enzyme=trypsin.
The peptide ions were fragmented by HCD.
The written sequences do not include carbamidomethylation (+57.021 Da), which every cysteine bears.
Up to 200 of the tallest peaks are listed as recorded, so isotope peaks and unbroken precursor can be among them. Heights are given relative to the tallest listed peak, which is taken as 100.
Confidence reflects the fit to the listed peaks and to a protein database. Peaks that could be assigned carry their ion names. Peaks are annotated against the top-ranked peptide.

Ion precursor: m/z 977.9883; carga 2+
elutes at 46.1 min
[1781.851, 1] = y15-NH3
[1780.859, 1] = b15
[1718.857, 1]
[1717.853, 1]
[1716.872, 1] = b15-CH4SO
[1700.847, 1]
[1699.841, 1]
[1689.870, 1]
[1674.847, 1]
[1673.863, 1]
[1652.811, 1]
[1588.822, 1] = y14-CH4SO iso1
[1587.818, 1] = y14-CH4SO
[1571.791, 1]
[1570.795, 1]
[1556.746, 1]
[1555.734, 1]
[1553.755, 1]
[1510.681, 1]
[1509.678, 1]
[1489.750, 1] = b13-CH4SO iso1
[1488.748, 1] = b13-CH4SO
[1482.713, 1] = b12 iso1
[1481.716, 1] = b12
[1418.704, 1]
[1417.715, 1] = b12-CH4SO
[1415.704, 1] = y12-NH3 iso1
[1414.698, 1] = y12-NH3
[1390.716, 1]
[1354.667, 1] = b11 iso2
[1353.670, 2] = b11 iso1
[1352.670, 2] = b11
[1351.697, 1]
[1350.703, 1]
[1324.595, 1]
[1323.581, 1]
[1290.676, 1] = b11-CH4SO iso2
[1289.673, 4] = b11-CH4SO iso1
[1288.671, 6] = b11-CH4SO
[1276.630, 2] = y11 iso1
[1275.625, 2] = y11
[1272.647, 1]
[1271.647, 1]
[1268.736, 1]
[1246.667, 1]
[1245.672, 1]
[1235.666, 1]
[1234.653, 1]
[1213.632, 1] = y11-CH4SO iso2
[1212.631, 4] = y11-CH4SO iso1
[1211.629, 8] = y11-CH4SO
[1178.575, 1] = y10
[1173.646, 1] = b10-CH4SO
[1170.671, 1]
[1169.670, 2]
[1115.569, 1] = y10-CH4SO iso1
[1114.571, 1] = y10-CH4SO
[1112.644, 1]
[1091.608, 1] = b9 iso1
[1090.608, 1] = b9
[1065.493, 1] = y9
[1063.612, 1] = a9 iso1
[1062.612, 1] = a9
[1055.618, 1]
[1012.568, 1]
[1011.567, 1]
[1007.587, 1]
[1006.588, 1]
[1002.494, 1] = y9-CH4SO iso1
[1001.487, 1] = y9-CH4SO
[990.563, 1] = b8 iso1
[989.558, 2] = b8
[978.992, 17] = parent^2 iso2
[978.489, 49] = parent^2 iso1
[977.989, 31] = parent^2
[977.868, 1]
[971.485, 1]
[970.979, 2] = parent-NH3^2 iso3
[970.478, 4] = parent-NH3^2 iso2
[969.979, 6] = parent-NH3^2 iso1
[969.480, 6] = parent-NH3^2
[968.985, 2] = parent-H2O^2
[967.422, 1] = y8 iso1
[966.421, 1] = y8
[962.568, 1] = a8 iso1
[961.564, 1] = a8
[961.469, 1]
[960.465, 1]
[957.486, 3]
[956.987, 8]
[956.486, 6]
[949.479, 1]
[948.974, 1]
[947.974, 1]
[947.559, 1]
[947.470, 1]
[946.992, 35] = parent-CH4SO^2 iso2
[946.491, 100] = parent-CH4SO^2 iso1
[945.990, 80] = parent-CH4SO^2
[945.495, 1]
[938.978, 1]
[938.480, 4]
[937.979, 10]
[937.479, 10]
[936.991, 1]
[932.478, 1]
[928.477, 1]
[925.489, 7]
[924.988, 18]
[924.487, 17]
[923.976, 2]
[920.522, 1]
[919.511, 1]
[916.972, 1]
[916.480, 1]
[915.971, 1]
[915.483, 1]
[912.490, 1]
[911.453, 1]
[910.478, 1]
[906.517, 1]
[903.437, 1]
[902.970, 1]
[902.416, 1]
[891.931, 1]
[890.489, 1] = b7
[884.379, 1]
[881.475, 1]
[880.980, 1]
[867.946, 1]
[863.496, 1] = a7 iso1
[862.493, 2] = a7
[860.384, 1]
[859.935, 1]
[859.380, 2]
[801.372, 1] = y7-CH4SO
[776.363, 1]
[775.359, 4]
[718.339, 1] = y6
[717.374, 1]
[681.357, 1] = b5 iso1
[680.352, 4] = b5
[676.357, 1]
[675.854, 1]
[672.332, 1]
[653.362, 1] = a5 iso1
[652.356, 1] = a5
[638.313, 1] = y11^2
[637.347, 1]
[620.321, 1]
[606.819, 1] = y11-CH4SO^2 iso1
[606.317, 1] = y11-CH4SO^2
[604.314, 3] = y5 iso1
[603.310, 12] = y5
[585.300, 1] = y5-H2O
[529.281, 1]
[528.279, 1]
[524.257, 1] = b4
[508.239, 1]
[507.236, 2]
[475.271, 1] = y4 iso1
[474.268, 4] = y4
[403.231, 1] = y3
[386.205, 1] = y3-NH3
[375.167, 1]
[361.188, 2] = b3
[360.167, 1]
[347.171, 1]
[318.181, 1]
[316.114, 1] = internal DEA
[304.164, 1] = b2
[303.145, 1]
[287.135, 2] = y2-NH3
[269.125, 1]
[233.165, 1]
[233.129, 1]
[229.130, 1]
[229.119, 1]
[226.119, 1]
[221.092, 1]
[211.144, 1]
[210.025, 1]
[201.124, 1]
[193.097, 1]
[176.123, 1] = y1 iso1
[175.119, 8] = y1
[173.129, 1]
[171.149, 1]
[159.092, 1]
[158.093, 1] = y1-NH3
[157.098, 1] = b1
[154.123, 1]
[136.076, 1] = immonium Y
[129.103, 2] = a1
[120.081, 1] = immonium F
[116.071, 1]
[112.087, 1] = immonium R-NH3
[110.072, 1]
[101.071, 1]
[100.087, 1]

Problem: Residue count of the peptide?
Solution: The peptide has 16 residues.

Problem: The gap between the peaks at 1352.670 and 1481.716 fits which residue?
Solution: The residue matching the gap of 129.046 is glutamate (E), residue mass 129.043.

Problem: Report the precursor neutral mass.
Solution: Using (m/z − 1.00728) × 2, the mass is 1953.962 Da.

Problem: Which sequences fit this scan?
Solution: [Carbamyl]-LFGYRPLVTM[Oxidation]DEAVER
Confidence: 90%

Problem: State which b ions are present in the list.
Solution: b1, b2, b3, b4, b5, b7, b8, b9, b11, b12 and b15.

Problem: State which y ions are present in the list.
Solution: y1, y3, y4, y5, y6, y8, y9, y10 and y11.